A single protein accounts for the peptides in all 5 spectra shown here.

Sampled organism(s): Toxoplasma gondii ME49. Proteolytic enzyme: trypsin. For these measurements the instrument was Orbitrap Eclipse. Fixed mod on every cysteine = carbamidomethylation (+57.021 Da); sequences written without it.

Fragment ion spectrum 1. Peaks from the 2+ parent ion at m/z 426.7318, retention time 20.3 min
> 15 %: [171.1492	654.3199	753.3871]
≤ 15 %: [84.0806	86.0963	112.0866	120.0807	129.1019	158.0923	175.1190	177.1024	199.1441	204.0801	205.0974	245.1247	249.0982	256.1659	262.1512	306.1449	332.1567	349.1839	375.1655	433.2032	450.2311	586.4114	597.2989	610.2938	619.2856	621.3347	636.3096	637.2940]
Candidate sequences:
#1 VVGFTSSR, probability 0.99
Peak labels:
ion	m/z
y1	175.1190
y2	262.1512
y3	349.1839
y4	450.2311
y5	597.2989
y6	654.3199
y7	753.3871
b2	199.1441
b3	256.1659
y1-NH3	158.0923
y2-NH3	245.1247
y3-NH3	332.1567
y4-NH3	433.2032
y6-H2O	636.3096
y6-NH3	637.2940
a2	171.1492
internal-GF-CO	177.1024
internal-GF	205.0974
internal-GFT	306.1449
Imm-R-NH3	112.0866
Imm-F	120.0807

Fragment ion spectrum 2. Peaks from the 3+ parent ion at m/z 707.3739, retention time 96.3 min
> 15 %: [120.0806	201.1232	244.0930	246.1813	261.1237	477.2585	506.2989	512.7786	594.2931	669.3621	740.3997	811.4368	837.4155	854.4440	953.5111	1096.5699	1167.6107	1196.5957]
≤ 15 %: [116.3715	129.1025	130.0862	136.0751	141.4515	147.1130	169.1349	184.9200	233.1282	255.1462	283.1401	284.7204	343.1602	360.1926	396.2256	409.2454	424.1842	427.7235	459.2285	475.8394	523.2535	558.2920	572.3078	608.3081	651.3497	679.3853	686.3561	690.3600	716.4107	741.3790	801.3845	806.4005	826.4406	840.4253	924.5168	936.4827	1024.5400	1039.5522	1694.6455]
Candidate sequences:
#1 LPANPDVFVAGDIAAYPYVK, probability 0.98
Peak labels:
ion	m/z
y1	147.1130
y2	246.1813
y3	409.2454
y4	506.2989
y5	669.3621
y6	740.3997
y7	811.4368
y8	924.5168
y9	1039.5522
y10	1096.5699
y11	1167.6107
b4	396.2256
b6	608.3081
b8	854.4440
b9	953.5111
b10	1024.5400
b12	1196.5957
y1-H2O	129.1025
y1-NH3	130.0862
b8-NH3	837.4155
b9-NH3	936.4827
internal-YP-CO	233.1282
internal-AGD	244.0930
internal-YP	261.1237
internal-PAN	283.1401
internal-VAGD	343.1602
internal-PYV	360.1926
internal-YPY	424.1842
internal-PDVF	459.2285
internal-YPYV	523.2535
internal-PDVFV	558.2920
internal-PANPDV	594.2931
Imm-F	120.0806
Imm-Y	136.0751

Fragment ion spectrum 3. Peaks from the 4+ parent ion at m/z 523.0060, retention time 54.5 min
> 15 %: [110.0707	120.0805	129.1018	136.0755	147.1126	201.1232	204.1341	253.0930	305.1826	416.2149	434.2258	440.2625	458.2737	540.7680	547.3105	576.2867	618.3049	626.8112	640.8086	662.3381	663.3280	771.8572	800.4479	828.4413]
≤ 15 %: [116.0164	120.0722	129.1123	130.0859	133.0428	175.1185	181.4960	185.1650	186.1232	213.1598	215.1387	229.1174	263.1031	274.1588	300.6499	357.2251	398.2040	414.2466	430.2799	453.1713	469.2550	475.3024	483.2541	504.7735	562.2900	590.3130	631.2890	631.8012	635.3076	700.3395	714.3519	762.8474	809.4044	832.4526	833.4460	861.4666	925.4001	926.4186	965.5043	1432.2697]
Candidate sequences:
#1 RTVTCPLHDAEFDLETGK, probability 0.99
Peak labels:
ion	m/z
y1	147.1126
y2	204.1341
y3	305.1826
y4	434.2258
y5	547.3105
y5 2+	274.1588
y6	662.3381
y7	809.4044
y11 2+	631.2890
b3	357.2251
b4	458.2737
b5	618.3049
b7	828.4413
b8	965.5043
b8 2+	483.2541
b9 2+	540.7680
b10 2+	576.2867
b11 2+	640.8086
b13 2+	771.8572
y1-H2O	129.1018
y1-NH3	130.0859
y2-H2O	186.1232
y4-H2O	416.2149
b4-H2O	440.2625
b5-H2O 2+	300.6499
b11-H2O 2+	631.8012
b13-H2O 2+	762.8474
a1	129.1123
a4	430.2799
a5	590.3130
a7	800.4479
internal-TV	201.1232
internal-DL	229.1174
internal-HD	253.0930
internal-FD	263.1031
internal-HDAE	453.1713
Imm-H	110.0707
Imm-F	120.0805
Imm-C(cam)	133.0428

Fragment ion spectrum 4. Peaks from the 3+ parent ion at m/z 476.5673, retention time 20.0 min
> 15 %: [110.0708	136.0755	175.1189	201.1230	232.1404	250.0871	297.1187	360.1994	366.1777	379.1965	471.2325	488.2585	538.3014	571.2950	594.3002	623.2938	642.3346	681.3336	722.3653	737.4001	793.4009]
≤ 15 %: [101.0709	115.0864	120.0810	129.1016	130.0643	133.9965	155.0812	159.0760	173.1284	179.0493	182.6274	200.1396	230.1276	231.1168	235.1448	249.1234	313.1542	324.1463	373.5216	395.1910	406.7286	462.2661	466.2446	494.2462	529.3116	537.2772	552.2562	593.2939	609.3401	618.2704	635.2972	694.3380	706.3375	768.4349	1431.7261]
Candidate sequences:
#1 VEHWAVAM(ox)QQGR, probability 0.99
Peak labels:
ion	m/z
y1	175.1189
y2	232.1404
y3	360.1994
y4	488.2585
y5	635.2972
y6	706.3375
b3	366.1777
b4	552.2562
b5	623.2938
b6	722.3653
b7	793.4009
y4-NH3	471.2325
y5-CH4SO	571.2950
y5-NH3	618.2704
y6-CH4SO	642.3346
a2	201.1230
Imm-Q	101.0709
Imm-H	110.0708
Probable co-eluting peptide: ASLSGAAGYR [z=2] - b2 159.0760, y4 466.2446, y5 537.2772, y6 594.3002, y7 681.3336

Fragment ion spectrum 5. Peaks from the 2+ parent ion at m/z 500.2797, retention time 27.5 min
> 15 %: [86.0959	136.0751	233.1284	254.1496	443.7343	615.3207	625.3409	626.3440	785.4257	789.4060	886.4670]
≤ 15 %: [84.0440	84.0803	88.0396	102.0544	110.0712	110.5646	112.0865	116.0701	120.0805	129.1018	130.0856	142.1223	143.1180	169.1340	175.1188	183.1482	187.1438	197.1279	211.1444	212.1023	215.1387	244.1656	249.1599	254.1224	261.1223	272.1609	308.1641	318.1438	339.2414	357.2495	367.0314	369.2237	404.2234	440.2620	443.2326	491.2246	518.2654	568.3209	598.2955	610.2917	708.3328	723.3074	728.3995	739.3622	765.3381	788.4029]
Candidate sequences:
#1 LTGLPNGTAR, probability 0.90
Peak labels:
ion	m/z
y1	175.1188
y4	404.2234
y5	518.2654
y6	615.3207
y6 2+	308.1641
y7	728.3995
y8	785.4257
y9	886.4670
y9 2+	443.7343
b2	215.1387
b3	272.1609
y6-NH3	598.2955
b2-H2O	197.1279
b3-H2O	254.1496
a2	187.1438
a3	244.1656
internal-PN	212.1023
Imm-L/I	86.0959
Imm-R-NH3	112.0865
Probable co-eluting peptide: IPYGGAAPPR [z=2] - b2 211.1444, y3 369.2237, y4 440.2620, y6 568.3209, y7 625.3409, y8 788.4029

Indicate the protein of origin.
Pyridine nucleotide-disulfide oxidoreductase domain-containing protein (TGME49_207620, A0A125YZL8).

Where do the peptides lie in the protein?
RTVTCPLHDAEFDLETGK (169-186), LTGLPNGTAR (345-354), VVGFTSSR (447-454), LPANPDVFVAGDIAAYPYVK (508-527), VEHWAVAMQQGR (534-545).

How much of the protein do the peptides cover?
Coverage 10% (68/664 residues).